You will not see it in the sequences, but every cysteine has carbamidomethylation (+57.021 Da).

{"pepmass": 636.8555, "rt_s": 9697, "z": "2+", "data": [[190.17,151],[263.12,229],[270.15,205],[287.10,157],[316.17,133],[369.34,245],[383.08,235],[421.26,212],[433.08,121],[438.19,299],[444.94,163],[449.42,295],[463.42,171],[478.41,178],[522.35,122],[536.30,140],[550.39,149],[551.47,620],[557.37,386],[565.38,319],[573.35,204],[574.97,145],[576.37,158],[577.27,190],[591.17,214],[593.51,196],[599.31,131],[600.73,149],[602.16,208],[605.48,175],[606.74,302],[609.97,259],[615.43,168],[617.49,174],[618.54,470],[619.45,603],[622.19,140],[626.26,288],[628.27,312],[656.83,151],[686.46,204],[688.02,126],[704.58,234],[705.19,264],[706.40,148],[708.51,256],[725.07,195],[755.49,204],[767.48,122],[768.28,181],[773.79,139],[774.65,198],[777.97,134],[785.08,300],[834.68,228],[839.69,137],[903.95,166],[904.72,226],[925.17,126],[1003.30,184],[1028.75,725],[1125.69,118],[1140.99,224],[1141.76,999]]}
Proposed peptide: [+43.0058]-ILVSLSENEIL [good, 90%]
Modifications: carbamylation on the N-terminus
Theoretical neutral mass: 1271.6973 Da
Intensity explained: 26%
Protein match: Transcriptional repressor CcpN (ccpN, O34994)
Residues: 202-212
Taxon: Bacillus subtilis
Precursor neutral mass: 1271.696 Da
Residues the ladder does not order: I1-L2, S4-L5, E7-E9
Labelled peaks:
270.15: b2+
369.34: b3+
551.47: b5-H2O+
617.49: y5+
628.27: prec-H2O++
686.46: y6-H2O+
704.58: y6+
904.72: y8+
1028.75: b9+
1141.76: b10+

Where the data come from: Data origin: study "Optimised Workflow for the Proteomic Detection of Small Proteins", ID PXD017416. The origin of the sample is Bacillus subtilis subsp. subtilis str. 168. Sample details: strain: 168 trp+; material: cells; extract: Lys-C digest; method: LTQ Orbitrap Elite, CID. Spectra were acquired by CID fragmentation. MS2 resolution: low (0.5 m/z tolerance).